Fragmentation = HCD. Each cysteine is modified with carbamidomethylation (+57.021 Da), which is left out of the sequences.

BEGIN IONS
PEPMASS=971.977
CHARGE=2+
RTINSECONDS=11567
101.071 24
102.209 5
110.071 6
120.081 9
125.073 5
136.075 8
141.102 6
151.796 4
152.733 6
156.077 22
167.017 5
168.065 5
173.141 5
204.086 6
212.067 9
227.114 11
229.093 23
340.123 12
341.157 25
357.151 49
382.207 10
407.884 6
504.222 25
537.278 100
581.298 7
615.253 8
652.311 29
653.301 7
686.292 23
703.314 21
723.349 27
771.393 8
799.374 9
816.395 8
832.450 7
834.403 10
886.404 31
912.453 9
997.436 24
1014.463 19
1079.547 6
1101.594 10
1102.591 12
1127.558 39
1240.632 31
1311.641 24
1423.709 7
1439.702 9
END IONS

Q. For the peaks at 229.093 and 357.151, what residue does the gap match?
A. Gap: 128.058 | Match: glutamine (Q) | Residue mass: 128.059

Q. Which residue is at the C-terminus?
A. H (histidine).

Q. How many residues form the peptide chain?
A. Peptide length = 17 residues.

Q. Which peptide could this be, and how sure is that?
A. NNQFQALLQYADPVNAH
Probability: 0.99

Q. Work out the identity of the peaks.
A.
Q immonium: 101.071
H immonium: 110.071
F immonium: 120.081
Y immonium: 136.075
y1: 156.077
b2-NH3: 212.067
y2: 227.114
b2: 229.093
b3-NH3: 340.123
y3: 341.157
b3: 357.151
int. PVNA: 382.207
b4: 504.222
y5: 537.278
b5-NH3: 615.253
y6: 652.311
b6-NH3: 686.292
b6: 703.314
y7: 723.349
b7-NH3: 799.374
b7: 816.395
y8: 886.404
b8-NH3: 912.453
y9-NH3: 997.436
y9: 1014.463
y10: 1127.558
y11: 1240.632